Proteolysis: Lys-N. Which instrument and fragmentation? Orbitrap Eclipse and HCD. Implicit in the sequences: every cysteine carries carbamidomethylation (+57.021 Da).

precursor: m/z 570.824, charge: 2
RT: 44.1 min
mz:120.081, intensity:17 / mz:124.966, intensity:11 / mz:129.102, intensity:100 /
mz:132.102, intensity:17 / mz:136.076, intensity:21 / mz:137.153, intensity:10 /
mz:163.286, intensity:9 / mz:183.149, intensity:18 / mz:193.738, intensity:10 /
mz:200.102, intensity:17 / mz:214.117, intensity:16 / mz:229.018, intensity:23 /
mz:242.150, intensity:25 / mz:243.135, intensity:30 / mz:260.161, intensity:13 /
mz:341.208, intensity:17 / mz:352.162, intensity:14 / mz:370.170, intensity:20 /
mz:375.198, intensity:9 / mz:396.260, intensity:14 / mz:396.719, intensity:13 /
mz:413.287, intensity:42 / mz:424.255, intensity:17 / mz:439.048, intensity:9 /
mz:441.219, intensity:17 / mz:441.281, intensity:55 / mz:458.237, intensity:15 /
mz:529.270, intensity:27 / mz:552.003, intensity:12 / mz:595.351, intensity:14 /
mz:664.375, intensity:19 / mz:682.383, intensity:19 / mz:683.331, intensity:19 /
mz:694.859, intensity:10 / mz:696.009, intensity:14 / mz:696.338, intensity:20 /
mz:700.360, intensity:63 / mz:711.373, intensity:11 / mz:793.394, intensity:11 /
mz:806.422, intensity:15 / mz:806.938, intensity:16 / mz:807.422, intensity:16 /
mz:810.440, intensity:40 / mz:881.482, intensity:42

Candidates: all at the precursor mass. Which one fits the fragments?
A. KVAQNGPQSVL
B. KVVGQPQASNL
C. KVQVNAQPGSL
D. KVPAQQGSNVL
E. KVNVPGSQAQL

E, i.e. KVNVPGSQAQL. Matched b and y ions: 1 for A, 1 for B, 1 for C, 2 for D and 8 for E.

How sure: 0.99
Fragment matches: y7+ = 700.360; b4+ = 441.281; a4+ = 413.287; b9+ = 881.482; b8+ = 810.440; y2-NH3+ = 243.135; y5-NH3+ = 529.270; y2-H2O+ = 242.150; int(PGSQ) = 370.170; y7-NH3+ = 683.331; b7-H2O+ = 664.375; b7+ = 682.383; b4-NH3+ = 424.255; int(QA) = 200.102; y1+ = 132.102; int(VN) = 214.117; b6+ = 595.351; y2+ = 260.161; b8-H2O++ = 396.719